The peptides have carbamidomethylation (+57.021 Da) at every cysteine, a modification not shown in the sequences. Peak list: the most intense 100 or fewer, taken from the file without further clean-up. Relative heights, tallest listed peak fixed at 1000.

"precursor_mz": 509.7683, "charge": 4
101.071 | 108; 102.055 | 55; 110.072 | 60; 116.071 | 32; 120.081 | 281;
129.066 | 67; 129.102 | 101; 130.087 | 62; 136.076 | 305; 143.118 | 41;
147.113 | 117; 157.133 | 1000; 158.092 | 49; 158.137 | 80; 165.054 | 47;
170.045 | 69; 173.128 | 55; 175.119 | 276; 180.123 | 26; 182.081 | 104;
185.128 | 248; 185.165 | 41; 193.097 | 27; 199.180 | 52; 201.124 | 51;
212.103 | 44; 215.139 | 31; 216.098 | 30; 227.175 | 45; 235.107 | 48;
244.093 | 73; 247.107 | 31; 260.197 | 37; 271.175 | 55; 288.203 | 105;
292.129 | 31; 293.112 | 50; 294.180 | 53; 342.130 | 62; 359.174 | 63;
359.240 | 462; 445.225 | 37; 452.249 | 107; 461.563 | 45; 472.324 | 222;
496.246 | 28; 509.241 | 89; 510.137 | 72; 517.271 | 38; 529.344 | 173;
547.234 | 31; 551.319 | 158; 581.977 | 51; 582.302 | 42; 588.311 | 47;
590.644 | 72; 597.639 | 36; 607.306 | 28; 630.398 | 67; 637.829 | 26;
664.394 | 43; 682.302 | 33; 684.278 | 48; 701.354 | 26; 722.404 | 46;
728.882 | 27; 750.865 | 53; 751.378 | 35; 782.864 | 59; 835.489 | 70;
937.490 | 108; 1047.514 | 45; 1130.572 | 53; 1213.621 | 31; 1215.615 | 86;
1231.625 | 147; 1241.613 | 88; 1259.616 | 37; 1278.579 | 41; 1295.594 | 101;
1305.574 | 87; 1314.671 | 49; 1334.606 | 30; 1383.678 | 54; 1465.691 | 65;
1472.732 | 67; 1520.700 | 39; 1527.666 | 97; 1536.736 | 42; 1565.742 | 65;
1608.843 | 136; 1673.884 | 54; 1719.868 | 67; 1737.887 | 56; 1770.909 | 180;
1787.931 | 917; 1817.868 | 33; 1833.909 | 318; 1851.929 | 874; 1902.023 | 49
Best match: AINEIIPLAQGTM[+15.9949]TGLAIR, carrying a calcium ion in place of two protons (+37.947 Da) at an undetermined site
P(correct): 80%
Also possible: AINEIIP[+15.9949]LAQGTMTGLAIR with a calcium ion in place of two protons (+37.947 Da) (unlocalised) - 5%
Fragment ions, assuming the first:
101.071  Imm-Q
157.133  a2
158.092  y1-NH3
158.137  a2 iso1
175.119  y1
180.123  y3++
185.128  b2
199.180  int(II-CO)
227.175  int(II)
271.175  a3
288.203  y2
359.240  y3
472.324  y4
529.344  y5
630.398  y6
1241.613  b12-H2O
1673.884  y16-CH4SO
1719.868  y16-H2O
1737.887  y16
1787.931  y17-CH4SO
1833.909  y17-H2O
1851.929  y17

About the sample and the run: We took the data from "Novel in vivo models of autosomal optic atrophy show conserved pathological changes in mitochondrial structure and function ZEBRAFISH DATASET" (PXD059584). The sample comes from Danio rerio. Conditions of this sample: material: larval heads. The digesting enzyme was trypsin. For these measurements the instrument was Q Exactive. Fragment m/z values are singly charged equivalents where a charge could be assigned, and as recorded otherwise.